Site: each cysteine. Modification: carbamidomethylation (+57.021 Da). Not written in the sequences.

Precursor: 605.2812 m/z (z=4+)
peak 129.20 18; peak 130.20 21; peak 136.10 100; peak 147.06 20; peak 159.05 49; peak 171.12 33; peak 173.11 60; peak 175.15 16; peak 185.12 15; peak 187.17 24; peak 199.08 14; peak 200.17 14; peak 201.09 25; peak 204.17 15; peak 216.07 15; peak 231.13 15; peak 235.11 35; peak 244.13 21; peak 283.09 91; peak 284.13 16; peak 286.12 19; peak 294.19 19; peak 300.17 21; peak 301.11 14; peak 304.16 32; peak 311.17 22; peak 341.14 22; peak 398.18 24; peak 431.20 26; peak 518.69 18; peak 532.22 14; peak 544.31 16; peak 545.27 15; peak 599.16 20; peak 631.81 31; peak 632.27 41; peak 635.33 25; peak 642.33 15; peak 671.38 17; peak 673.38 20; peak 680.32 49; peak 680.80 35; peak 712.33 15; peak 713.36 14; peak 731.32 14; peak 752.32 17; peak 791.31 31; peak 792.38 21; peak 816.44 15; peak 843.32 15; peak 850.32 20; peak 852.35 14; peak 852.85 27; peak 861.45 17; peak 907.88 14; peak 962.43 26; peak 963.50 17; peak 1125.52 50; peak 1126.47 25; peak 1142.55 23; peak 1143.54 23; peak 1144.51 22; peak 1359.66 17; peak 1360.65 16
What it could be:
1. YFSSTEGWTPHYTSTEIHFK	very high
PTMs: none
Molecular formula: C113H152N26O34
Matched intensity: 45%
Bonds covered: 14 of 19
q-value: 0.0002
Protein match: Acireductone dioxygenase (mtnD, Q111G3)
Position in protein: 160-179
Protein's organism: Trichodesmium erythraeum
Order not shown by the fragments: Y1-F2, S4-E6, G7-W8, S14-T15
Assigned peaks:
147.06 y1
294.19 y2
431.20 y3
216.07 y3 2+
544.31 y4
673.38 y5
861.45 y7
962.43 y8
1125.52 y9
632.27 y10 2+
1359.66 y11
680.32 y11 2+
731.32 y12 2+
852.85 y14 2+
311.17 b2
398.18 b3
283.09 a2
843.32 y7-H2O or y14-H2O 2+
136.10 immonium Y
159.05 immonium W
963.50 y8 isotope
1126.47 y9 isotope
1360.65 y11 isotope

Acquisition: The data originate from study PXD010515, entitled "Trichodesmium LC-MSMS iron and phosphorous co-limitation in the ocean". Organism: Trichodesmium erythraeum IMS101. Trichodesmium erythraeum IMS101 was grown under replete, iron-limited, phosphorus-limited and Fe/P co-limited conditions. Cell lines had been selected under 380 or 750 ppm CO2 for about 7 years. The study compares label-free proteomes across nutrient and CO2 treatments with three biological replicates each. Recorded for this sample: strain: IMS101. enzyme=trypsin. The peptides were measured on Orbitrap Fusion. Fragment masses are of low resolution, good to about 0.5 m/z.